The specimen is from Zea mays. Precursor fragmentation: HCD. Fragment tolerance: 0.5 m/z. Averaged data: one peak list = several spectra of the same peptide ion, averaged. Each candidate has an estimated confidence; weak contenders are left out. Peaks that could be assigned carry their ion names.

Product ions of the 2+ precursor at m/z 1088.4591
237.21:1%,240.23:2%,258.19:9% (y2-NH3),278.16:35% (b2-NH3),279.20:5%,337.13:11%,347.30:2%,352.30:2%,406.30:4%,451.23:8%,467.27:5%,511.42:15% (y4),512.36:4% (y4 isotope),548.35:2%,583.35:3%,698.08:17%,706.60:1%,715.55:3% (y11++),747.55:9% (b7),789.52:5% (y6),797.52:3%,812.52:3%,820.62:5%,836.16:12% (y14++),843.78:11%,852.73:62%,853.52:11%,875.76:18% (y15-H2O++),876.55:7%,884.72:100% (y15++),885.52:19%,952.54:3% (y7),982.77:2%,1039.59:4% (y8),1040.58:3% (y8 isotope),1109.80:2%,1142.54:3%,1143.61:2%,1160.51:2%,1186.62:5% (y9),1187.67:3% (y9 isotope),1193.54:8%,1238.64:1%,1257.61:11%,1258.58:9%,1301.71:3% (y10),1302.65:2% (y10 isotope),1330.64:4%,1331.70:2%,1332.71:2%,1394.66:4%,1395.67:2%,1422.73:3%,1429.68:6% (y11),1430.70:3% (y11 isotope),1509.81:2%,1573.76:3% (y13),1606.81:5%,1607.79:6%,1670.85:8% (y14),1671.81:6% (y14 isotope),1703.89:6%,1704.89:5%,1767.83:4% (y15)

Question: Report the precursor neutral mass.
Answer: Using (m/z − 1.00728) × 2, the mass is 2174.904 Da.

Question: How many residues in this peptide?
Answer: 18 amino acid residues.

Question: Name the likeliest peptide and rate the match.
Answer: MYNPPSGQDM(ox)SYYDHVQK [0.99]

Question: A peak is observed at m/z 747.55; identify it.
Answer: For m/z 747.55, the assignment is b7: the first 7 residues (MYNPPSG), charge 1+.

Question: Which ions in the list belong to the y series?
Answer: y4, y6, y7, y8, y9, y10, y11, y13, y14 and y15.